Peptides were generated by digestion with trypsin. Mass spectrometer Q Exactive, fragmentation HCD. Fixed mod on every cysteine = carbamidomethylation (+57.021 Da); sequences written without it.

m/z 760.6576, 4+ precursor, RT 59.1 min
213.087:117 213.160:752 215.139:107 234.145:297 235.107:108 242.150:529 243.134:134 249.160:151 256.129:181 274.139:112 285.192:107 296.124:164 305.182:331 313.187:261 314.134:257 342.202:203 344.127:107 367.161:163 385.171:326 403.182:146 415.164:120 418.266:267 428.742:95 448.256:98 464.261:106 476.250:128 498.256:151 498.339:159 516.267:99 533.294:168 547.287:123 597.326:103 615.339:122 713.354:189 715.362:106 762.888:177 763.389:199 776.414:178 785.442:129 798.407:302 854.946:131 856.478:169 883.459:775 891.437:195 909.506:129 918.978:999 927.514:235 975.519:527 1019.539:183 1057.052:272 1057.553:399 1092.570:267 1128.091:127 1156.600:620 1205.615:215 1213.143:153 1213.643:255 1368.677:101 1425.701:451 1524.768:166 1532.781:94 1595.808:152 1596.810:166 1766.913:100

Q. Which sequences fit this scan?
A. VIETTALGAAYLAGLAVGYWKDKN(+0.98)DISAK
Match confidence: near certain, 98%

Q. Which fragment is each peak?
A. y17++ at 918.978, y16++ at 883.459, b2+ at 213.160, y22++ at 1156.600, int(ALG) at 242.150, y18++ at 975.519, y12+ at 1425.701, y19++ M+1 at 1057.553, y3+ at 305.182, y14++ at 798.407, y19++ at 1057.052, y4+ at 418.266, y20++ at 1092.570, int(ALGA) at 313.187, y23++ M+1 at 1213.643, b10+ at 927.514, y10+ at 1205.615, b3+ at 342.202, y13++ M+1 at 763.389, y8+ at 891.437, y12++ at 713.354, y9+ at 1019.539, int(TTA-H2O) at 256.129, y7+ at 776.414, y13++ at 762.888, b9+ at 856.478, y5+ at 533.294, y14+ M+1 at 1596.810, y13+ at 1524.768, y23++ at 1213.143, y14+ at 1595.808, int(ETTA) at 403.182, int(IE) at 243.134, y15++ at 854.946, b8+ at 785.442, b10-H2O+ at 909.506, y21++ at 1128.091, b6+ at 615.339, int(TTA) at 274.139, int(AY) at 235.107, int(IE-CO) at 215.139, b6-H2O+ at 597.326, y11+ at 1368.677, y5-NH3+ at 516.267